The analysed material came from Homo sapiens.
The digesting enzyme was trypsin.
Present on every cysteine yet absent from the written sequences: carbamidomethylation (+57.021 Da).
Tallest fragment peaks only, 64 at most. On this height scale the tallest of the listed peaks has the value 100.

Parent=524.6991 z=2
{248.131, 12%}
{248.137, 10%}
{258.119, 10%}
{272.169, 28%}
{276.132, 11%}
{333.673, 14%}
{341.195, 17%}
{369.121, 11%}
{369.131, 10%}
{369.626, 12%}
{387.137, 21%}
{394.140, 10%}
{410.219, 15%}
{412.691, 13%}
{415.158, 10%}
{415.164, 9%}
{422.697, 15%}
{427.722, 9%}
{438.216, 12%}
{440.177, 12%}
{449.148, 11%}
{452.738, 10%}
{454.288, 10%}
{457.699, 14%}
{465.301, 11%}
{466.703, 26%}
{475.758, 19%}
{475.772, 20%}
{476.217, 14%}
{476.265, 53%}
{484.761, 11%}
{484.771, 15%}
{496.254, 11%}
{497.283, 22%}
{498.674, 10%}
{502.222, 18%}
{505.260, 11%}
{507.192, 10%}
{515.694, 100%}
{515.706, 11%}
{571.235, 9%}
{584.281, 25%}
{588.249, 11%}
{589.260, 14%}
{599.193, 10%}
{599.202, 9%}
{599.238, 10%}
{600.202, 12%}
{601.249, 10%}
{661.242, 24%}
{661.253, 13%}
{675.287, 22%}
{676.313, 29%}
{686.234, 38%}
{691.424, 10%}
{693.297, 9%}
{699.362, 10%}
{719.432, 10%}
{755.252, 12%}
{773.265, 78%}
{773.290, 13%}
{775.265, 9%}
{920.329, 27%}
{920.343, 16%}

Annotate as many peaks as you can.
y2 +PR: 272.169
y4 +CS(+79.97): 599.202
y5 +S: 686.234
y6 +S: 773.265
y6++: 387.137
y7 +F: 920.329
b2 +QF: 276.132
y3-H3PO4: 341.195
y6-H3PO4: 675.287
y6-H2O: 755.252
a2: 248.137
precursor-H2O++: 515.694

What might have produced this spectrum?
QFSSCS(+79.97)PR [99%]

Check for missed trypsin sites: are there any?
Missed cleavages: none.

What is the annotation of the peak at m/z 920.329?
m/z 920.329 is assigned as y7, that is, the last 7 residues (FSSCSPR), charge 1+.